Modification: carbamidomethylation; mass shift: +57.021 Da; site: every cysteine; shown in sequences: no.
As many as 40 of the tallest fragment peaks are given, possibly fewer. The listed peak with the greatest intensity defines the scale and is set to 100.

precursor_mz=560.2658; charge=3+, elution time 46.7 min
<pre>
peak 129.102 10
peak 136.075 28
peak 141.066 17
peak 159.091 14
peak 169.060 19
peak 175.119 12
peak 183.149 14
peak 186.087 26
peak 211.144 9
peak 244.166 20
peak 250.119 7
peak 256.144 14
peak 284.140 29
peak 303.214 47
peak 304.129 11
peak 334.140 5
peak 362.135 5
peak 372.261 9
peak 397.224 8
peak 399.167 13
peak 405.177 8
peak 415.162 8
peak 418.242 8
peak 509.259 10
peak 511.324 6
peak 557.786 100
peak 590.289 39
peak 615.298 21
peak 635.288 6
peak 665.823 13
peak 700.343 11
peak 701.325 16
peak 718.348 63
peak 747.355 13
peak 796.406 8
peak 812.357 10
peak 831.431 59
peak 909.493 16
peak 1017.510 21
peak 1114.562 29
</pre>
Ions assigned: 136.08: immonium Y; 159.09: immonium W; 169.06: b2-NH3; 175.12: y1; 186.09: b2; 256.14: int(PW-CO); 284.14: int(PW); 303.21: y2; 397.22: int(PWI); 399.17: int(DPW); 418.24: y3; 509.26: y8++; 557.79: y9++; 590.29: y5; 615.30: y10++; 665.82: y11++; 700.34: y6-H2O; 701.33: y6-NH3; 718.35: y6; 747.36: y12++; 831.43: y7; 1017.51: y8; 1114.56: y9
Interpretation: ANYTDPWIQGDDKR
Conf.: 0.99
Modified residues: none | Calculated mass: 1677.7747 Da | Precursor error: +0.5 ppm | Explained intensity: 78% | Protein: Outer envelope protein 80 (KIW84_057916, A0A9D4X4X6) | Protein positions: 420-433 | Protein's organism: Pisum sativum | Measured neutral mass: 1677.776 Da

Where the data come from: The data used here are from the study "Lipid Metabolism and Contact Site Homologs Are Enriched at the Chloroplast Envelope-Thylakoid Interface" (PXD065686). Taxon: Lathyrus oleraceus. The sample: material: chloroplast membrane fraction; extract: sucrose gradient membrane fraction, in-gel tryptic digest. Digested with trypsin. The mass spectrometer used for acquisition was Orbitrap Eclipse.